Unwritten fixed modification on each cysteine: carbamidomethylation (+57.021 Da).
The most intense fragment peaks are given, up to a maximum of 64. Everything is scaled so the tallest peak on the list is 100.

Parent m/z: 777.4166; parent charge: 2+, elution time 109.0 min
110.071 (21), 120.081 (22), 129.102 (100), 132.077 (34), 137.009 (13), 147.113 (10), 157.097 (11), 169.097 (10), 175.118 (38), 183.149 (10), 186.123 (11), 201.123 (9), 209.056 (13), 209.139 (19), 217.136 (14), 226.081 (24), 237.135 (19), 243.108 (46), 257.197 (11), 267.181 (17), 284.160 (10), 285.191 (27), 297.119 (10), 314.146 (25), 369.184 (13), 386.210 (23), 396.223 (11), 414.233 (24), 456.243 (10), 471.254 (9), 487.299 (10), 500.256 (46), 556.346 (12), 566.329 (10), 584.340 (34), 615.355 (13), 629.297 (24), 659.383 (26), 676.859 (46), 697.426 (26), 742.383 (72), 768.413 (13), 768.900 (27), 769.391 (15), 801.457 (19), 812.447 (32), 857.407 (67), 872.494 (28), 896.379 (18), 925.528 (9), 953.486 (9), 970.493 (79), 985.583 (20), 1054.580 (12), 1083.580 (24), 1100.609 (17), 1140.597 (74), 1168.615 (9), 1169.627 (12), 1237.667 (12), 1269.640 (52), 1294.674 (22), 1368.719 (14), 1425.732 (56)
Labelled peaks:
ion	m/z
y1	175.118
y3	386.210
y4	500.256
y5	629.297
y6	742.383
y7	857.407
y8	970.493
y9	1083.580
y10	1140.597
y11	1269.640
y12	1368.719
y13	1425.732
b2	186.123
b3	285.191
b4	414.233
b5	471.254
b6	584.340
b7	697.426
b8	812.447
b9	925.528
b10	1054.580
b11	1168.615
y3-NH3	369.184
b2-NH3	169.097
b3-H2O	267.181
b4-H2O	396.223
b6-H2O	566.329
a3	257.197
a6	556.346
parent-H2O++	768.413
parent-NH3++	768.900
int(GV-CO)	129.102
int(GV)	157.097
b11 13C	1169.627
Rank 1: KGVEGLIDIENPNR - high
Mods: none; Calculated monoisotopic mass: 1552.8209 Da; Error: -1.5 ppm; Intensity explained: 64%; Cleavages seen: 12 of 13; Order not shown by the fragments: P12-N13
Probably mixed in: NQALNTDNYGHDLASVQALQR, charge 3, m/z 776.72; its peaks: b2 243.108, b3 314.146, y4 487.299, y5 615.355, y7 801.457, y8 872.494, y10 1100.609, y11 1237.667, y12 1294.674

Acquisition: The study covers Macaca mulatta and Rattus norvegicus. Recorded for this sample: material: dorsolateral prefrontal cortex; time: 28.6 years of age; age group: aged; extract: heat-stable fraction, total lysate (unenriched). The peptides result from digestion with trypsin. MS instrument: Q Exactive.